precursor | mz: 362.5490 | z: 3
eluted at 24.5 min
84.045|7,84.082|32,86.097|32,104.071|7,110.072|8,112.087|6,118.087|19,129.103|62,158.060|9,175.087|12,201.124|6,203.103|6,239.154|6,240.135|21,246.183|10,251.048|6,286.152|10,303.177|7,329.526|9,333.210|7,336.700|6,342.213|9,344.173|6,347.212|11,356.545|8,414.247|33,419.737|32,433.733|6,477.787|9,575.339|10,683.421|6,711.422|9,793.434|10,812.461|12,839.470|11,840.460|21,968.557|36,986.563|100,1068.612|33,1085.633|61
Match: REKPSLEKV, 99%
Molecular formula: C47H84N14O15 | Calculated mass: 1084.6241 Da | Explained intensity: 46% | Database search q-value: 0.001 | Source protein: Folliculin-interacting protein 2 (FNIP2, Q9P278) | Residues whose order the peaks leave open: R1-E2, S5-L6
Identified fragments: 84.045 [imm(E-H2O)], 84.082 [imm(K-NH3)], 86.097 [imm(L/I)], 112.087 [imm(R-NH3)], 118.087 [y1], 246.183 [y2], 286.152 [b2], 336.700 [y6^2], 347.212 [b6-H2O^2], 356.545 [p-H2O^3], 414.247 [b3], 575.339 [y5], 683.421 [a6], 711.422 [b6], 812.461 [a7], 840.460 [b7], 968.557 [b8], 1085.633 [p]

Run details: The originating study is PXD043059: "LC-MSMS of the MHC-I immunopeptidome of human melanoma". The origin of the sample is Homo sapiens. No digest: the peptides were measured without adding a protease. These spectra were measured on orbitrap.